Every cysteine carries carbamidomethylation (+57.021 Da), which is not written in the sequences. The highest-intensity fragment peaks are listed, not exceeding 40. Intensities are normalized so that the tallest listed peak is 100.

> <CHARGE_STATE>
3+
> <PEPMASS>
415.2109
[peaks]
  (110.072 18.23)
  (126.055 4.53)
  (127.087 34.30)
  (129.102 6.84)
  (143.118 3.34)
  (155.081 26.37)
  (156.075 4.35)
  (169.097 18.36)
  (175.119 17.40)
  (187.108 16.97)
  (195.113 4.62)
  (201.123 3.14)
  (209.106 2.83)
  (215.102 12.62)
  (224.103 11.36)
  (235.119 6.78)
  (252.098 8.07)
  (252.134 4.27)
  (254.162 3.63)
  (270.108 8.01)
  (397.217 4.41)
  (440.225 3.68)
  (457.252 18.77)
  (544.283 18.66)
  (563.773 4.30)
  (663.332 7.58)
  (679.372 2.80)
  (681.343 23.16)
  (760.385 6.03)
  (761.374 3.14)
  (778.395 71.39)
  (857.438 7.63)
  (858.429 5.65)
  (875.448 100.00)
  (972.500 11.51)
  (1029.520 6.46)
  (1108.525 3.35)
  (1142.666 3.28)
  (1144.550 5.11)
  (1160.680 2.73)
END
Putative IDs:
  VDGPPPHSPGQR, probability 99%
Modifications: none | Theoretical neutral mass: 1242.6105 Da | Precursor error: +0.3 ppm | Explained intensity: 84% | Bond coverage: 9 of 11 | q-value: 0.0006
Explained peaks: y1 at 175.119; y4 at 457.252; y5 at 544.283; y6 at 681.343; y7 at 778.395; y8 at 875.448; y9 at 972.500; y10 at 1029.520; y11 at 1144.550; b2 at 215.102; y4-NH3 at 440.225; y6-H2O at 663.332; y7-H2O at 760.385; y7-NH3 at 761.374; y8-H2O at 857.438; y8-NH3 at 858.429; y11-H2O^2 at 563.773; a2 at 187.108; int. GP-CO at 127.087; int. GP at 155.081; int. PP at 195.113; int. PH at 235.119; int. GPP at 252.134; int. DGP at 270.108; immonium H at 110.072

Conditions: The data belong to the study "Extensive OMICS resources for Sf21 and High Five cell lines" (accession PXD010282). Species in the dataset: Spodoptera frugiperda and Trichoplusia ni. The sample: strain: Sf21; material: cells; extract: tryptic peptides, high pH reversed-phase prefractionated; method: MaxQuant Andromeda peak list, HCD FTMS. Digested with trypsin. The peak lists were processed by MaxQuant, which moves fragments of known charge to their 1+ m/z.